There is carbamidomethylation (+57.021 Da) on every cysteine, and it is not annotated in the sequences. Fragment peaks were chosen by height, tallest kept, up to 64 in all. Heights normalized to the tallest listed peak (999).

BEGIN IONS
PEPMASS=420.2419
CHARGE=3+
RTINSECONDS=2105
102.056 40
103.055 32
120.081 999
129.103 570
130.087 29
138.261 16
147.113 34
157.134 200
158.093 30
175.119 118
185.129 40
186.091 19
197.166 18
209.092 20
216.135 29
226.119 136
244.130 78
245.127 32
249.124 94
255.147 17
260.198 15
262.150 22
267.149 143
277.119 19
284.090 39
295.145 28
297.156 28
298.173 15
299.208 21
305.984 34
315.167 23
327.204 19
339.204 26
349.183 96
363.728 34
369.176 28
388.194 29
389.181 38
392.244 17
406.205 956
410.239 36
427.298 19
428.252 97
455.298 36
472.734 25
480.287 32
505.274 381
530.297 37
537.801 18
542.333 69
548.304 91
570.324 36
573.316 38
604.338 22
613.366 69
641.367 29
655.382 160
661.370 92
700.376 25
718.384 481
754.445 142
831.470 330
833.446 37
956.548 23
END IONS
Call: LADKLGGVVGSSR - 99%
Formula: C53H95N17O18
Theoretical neutral mass: 1257.7041 Da
Error: -0.2 ppm
Share of listed intensity explained: 55%
Cleavages seen: 12 of 12
Organism: Clostridioides difficile
Observed mass: 1257.704 Da
Order not shown by the fragments: none
Fragment annotation: 175.12 is y1 | 262.15 is y2 | 349.18 is y3 | 406.21 is y4 | 505.27 is y5 | 604.34 is y6 | 661.37 is y7 | 718.38 is y8 | 831.47 is y9 | 480.29 is y10++ | 537.80 is y11++ | 573.32 is y12++ | 185.13 is b2 | 428.25 is b4 | 655.38 is b7 | 754.45 is b8 | 158.09 is y1-NH3 | 245.13 is y2-NH3 | 388.19 is y4-H2O | 389.18 is y4-NH3 | 700.38 is y8-H2O | 410.24 is b4-H2O | 157.13 is a2 | 216.14 is int. DK-CO | 244.13 is int. DK | 299.21 is int. KLG | 315.17 is int. ADK | 327.20 is int. LGGV

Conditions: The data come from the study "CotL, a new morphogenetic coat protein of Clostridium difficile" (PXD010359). The sample was obtained from Clostridioides difficile 630. Spore protein pellets in 8 M urea/100 mM NH4HCO3, sonicated, reduced (TCEP), alkylated (iodoacetamide), digested with Lys-C then trypsin, C18 desalted; nLC-1000 coupled to Q Exactive HF, DDA. For digestion, trypsin was used. How were the spectra acquired? On Q Exactive HF, using HCD.